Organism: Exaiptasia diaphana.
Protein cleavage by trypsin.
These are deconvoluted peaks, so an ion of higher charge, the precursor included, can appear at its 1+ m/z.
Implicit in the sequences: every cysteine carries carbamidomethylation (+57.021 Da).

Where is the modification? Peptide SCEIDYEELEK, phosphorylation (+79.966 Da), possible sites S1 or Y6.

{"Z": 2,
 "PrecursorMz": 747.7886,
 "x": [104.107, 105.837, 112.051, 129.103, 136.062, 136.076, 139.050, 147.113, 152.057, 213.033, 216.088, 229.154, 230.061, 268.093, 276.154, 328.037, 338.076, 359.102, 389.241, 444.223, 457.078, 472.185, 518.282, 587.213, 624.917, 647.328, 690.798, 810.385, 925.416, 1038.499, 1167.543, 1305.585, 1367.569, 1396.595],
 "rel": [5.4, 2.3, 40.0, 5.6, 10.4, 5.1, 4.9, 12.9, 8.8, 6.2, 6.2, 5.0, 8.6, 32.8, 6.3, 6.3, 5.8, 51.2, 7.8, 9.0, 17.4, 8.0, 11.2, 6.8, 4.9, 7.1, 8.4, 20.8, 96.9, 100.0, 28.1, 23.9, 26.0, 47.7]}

Putting the modification on S1 matches y7 at 925.416, y8 at 1038.499 and y9 at 1167.543; putting it on Y6 does not. The modification is assigned to S1: S[+79.9663]CEIDYEELEK.

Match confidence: very high, 99%
Fragment matches:
| m/z | ion |
|---|---|
| 129.103 | y1-H2O |
| 136.076 | immonium Y |
| 147.113 | y1 |
| 230.061 | b2-H3PO4 |
| 276.154 | y2 |
| 328.037 | b2 |
| 359.102 | b3-H3PO4 |
| 389.241 | y3 |
| 457.078 | b3 |
| 472.185 | b4-H3PO4 |
| 518.282 | y4 |
| 587.213 | b5-H3PO4 |
| 647.328 | y5 |
| 810.385 | y6 |
| 925.416 | y7 |
| 1038.499 | y8 |
| 1167.543 | y9 |